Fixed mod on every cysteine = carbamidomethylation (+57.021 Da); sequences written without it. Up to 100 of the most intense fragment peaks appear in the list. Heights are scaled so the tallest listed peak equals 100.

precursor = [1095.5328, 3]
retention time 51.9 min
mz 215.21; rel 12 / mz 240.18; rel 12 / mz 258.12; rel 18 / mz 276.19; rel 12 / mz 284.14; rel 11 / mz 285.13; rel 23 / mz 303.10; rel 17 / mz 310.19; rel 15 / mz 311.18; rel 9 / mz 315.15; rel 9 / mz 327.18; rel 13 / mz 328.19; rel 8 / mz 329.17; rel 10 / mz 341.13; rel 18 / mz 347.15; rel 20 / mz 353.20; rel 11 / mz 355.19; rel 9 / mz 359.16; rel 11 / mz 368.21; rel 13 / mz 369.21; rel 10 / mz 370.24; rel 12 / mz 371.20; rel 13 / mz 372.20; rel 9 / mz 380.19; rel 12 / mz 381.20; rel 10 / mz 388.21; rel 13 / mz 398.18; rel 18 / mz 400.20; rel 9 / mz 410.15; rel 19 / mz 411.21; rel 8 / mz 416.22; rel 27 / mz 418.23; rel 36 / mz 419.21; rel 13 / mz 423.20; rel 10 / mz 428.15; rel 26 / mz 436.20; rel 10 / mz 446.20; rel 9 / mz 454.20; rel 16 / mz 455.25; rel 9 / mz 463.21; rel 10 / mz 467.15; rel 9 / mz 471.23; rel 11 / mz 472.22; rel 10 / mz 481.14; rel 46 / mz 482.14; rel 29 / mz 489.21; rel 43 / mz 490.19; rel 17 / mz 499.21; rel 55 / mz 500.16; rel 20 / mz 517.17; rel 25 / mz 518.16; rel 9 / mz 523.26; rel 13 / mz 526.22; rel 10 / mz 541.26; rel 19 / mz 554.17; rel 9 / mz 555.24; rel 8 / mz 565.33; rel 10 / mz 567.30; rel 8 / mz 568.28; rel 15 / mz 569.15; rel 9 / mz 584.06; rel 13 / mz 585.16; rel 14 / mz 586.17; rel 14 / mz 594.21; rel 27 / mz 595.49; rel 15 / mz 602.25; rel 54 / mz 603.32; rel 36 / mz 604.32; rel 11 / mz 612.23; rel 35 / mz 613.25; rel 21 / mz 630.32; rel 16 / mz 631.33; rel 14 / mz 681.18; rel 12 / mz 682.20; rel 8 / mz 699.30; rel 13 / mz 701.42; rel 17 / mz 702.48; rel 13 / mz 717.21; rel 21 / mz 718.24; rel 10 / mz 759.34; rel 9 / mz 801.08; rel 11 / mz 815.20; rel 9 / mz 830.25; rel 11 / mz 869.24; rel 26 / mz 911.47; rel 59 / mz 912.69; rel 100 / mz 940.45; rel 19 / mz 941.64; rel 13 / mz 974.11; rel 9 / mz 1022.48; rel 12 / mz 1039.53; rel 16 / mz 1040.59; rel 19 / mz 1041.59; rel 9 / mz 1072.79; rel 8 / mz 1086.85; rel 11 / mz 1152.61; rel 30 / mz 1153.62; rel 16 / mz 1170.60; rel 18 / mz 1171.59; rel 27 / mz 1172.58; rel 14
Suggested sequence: IESSHYLFLTENGHFGNWPDAPLQDIQR [good]
Modified residues: none
Molecular formula: C149H214N40O45
Monoisotopic mass: 3283.5687 Da
Error: +2.4 ppm
Share of listed intensity explained: 20%
Cleavages seen: 8 of 27
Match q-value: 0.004
Source protein: Probable xanthine dehydrogenase subunit A (pucA, O32147)
Protein's organism: Bacillus subtilis
Observed mass: 3283.577 Da
Residues whose order the peaks leave open: I1-H5, L9-W18, P19-D20, A21-D25, Q27-R28
Marked peaks:
911.47	y23(3+)
489.21	b8(2+)
1152.61	y10
416.22	y3
285.13	y2-H2O
717.21	b6
940.45	y8
398.18	y3-H2O
303.10	y2
1153.62	y10 M+1
699.30	b6-H2O
941.64	y8 M+1
359.16	b6(2+)
830.25	b7
718.24	b6 M+1
974.11	b17(2+) or y17-H2O(2+)
554.17	b5

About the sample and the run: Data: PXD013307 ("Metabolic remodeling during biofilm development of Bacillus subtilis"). Derived from Bacillus subtilis subsp. subtilis NCIB 3610 = ATCC 6051 = DSM 10. Recorded for this sample: strain: NCIB 3610; material: pellicle biofilm cells; time: 28 h. Proteolysis: trypsin. Note that fragmentation was by HCD. The fragment scans are low resolution (about ±0.5 m/z).